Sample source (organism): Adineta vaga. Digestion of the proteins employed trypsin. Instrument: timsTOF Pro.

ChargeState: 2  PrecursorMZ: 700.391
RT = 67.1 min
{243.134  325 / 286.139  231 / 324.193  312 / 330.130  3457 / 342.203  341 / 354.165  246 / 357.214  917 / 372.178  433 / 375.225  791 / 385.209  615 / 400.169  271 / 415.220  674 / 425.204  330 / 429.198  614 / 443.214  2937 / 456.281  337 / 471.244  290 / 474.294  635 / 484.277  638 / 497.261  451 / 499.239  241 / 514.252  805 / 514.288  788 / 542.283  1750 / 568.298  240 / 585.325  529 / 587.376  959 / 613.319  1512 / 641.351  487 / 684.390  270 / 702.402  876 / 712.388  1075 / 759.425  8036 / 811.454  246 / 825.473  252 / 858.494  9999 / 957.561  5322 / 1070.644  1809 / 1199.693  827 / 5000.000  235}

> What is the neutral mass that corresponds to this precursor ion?
Neutral mass: 1398.767 Da; formula: (m/z − 1.00728) × 2.

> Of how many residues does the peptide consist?
The peptide has 13 residues.

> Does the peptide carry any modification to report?
No modification to report.

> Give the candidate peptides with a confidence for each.
AEELVVGDLVEVK [99%]

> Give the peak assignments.
internal EL 243.13 | internal GDL 286.14 | internal ELV-18 324.19 | b3 330.13 | internal ELV 342.20 | internal EEL-18 354.17 | y3-18 357.21 | internal EEL 372.18 | y3 375.23 | internal VGDL 385.21 | a4 415.22 | b4-18 425.20 | b4 443.21 | y4-18 456.28 | internal EELV 471.24 | y4 474.29 | a5 514.29 | b5 542.28 | y5 587.38 | b6 641.35 | y6-18 684.39 | y6 702.40 | y7 759.43 | y8 858.49 | y9 957.56 | y10 1070.64 | y11 1199.69

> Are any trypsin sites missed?
There are none.

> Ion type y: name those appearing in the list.
y3, y4, y5, y6, y7, y8, y9, y10 and y11.

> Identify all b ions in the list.
b3, b4, b5 and b6.

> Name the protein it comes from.
Sodium/potassium-transporting ATPase subunit alpha (EDS130_LOCUS7009, A0A813VFH9, Adineta ricciae), residues 167 to 179 (shared; other genes: 14).